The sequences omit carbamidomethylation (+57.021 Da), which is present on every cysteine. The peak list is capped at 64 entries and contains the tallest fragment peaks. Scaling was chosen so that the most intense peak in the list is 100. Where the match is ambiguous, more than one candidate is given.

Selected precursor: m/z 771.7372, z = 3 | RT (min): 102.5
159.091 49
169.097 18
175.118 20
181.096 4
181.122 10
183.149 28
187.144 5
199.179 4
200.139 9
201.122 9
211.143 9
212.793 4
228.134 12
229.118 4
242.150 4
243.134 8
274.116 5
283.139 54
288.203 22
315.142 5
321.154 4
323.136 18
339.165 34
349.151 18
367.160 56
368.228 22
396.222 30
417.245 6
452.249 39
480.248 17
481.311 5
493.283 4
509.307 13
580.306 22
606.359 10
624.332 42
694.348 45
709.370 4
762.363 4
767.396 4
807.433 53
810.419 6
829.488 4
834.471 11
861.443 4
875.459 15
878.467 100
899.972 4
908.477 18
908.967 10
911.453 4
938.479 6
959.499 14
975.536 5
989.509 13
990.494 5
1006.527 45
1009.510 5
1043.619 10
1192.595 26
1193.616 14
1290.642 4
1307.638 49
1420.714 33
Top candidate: Q[+0.9840]GTPLPANILDWQALNYEIR
Confidence: 0.45
Other possibilities: QGTPLPANILDWQALNYEIR selected as M+1 (confidence 0.40)
A deamidated peptide is hard to tell from a heavier isotope of the unmodified one.
Protein: Serum amyloid P-component (APCS, P02743)
Organism: Homo sapiens
Observed mass: 2312.190 Da
Assigned peaks for the leading candidate: y1 175.12, y2 288.20, y3 417.25, y4 580.31, y5 694.35, y6 807.43, y7 878.47, y8 1006.53, y9 1192.60, y11 1420.71, y12 2+ 767.40, y15 2+ 908.48, b12 1307.64, y5-NH3 2+ 339.17, y7-NH3 861.44, y8-NH3 989.51, b4-H2O 367.16, b5-H2O 480.25, b8-H2O 762.36, b9-H2O 875.46, b12-NH3 1290.64, internal PA 169.10, internal PL-CO 183.15, internal NI-CO 200.14, internal LD-CO 201.12, internal PL 211.14, internal NI 228.13, internal LD 229.12, internal EI 243.13, internal PAN 283.14, internal WQ 315.14, internal LPAN 396.22, internal PANIL 509.31, internal PLPANI 606.36, internal PANILD 624.33, immonium W 159.09

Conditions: Sample origin: Homo sapiens. Recorded for this sample: material: lung tissue; clinical group: lung adenocarcinoma tumor; method: nanoLC-MS/MS, Q Exactive Plus, data-dependent, label-free. These are HCD spectra.